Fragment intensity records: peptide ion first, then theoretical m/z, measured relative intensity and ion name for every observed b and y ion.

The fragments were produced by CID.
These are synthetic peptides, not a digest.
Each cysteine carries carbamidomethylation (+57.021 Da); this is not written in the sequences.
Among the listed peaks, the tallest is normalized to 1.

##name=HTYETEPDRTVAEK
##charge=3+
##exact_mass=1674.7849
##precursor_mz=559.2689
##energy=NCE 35
          Peak m/z relative abundance              label
           239.114               0.15                 b2
           276.155               0.03                 y2
           347.193               0.05                 y3
           352.208               0.25               y6++
           402.177               0.01                 b3
           446.261               0.01                 y4
           458.248               1.00               y8++
           522.770               0.04               y9++
           531.220               0.08                 b4
           547.309               0.31                 y5
           573.293               0.23              y10++
           615.773               0.03              b10++
           632.267               0.02                 b5
           637.815               0.07              y11++
           665.307               0.06              b11++
           700.826               0.08              b12++
           703.410               0.03                 y6
           719.346               0.61              y12++
           761.310               0.20                 b6
           765.347               0.29              b13++
           769.870               0.58              y13++
           915.489               0.09                 y8
           973.390               0.03                 b8
          1129.491               0.01                 b9
          1145.580               0.01                y10
//

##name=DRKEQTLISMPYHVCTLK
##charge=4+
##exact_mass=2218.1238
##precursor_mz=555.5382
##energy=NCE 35
          Peak m/z relative abundance              label
           253.139               0.02              y6+++
           260.197               0.04                 y2
           261.141               0.04               y4++
           265.140               0.02               b4++
           272.135               0.06                 b2
           310.675               0.02               y5++
           329.169               0.06               b5++
           339.844               0.02              y8+++
           357.865               0.02              b9+++
           361.245               0.04                 y3
           379.693               0.36               b6++
           383.525               0.04              y9+++
           400.230               0.10                 b3
           401.545               0.05             b10+++
           412.535               0.03             y10+++
           433.896               0.03             b11+++
           436.235               0.18               b7++
           450.230               0.04             y11+++
           460.737               0.02               y7++
           487.925               0.03             y12+++
           492.777               0.14               b8++
           509.263               0.84               y8++
           521.275               0.27                 y4
           529.273               0.23                 b4
           533.936               0.34             b13+++
           536.293               0.32               b9++
           564.293               0.07             y14+++
           566.959               0.12             b14+++
           574.783               0.22               y9++
           601.814               0.30              b10++
           607.308               0.06             y15+++
           618.299               0.48              y10++
           620.344               0.59                 y5
           650.340               0.11              b11++
           653.985               0.18             b16+++
           657.331               0.21                 b5
           674.841               1.00              y11++
           691.680               0.10             b17+++
           702.040               0.17             y17+++
           731.872               0.33              b12++
           757.403               0.32                 y6
           758.379               0.23                 b6
           781.907               0.07              y13++
           800.401               0.05              b13++
           849.935               0.03              b14++
           871.463               0.08                 b7
           920.466               0.07                 y7
           980.474               0.10              b16++
           984.547               0.02                 b8
          1017.519               0.22                 y8
          1071.579               0.02                 b9
          1148.559               0.01                 y9
          1202.620               0.02                b10
          1235.591               0.03                y10
//

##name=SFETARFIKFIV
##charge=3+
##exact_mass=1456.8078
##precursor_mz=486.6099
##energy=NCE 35
          Peak m/z relative abundance              label
           235.108               0.12                 b2
           346.672               0.02               b6++
           364.150               0.02                 b3
           465.198               0.03                 b4
           497.316               0.04               y8++
           506.334               0.01                 y4
           547.840               0.14               y9++
           612.361               1.00              y10++
           614.330               0.02              b10++
           670.872               0.16              b11++
           685.895               0.05              y11++
           766.486               0.01                 y6
           952.489               0.02                 b8
//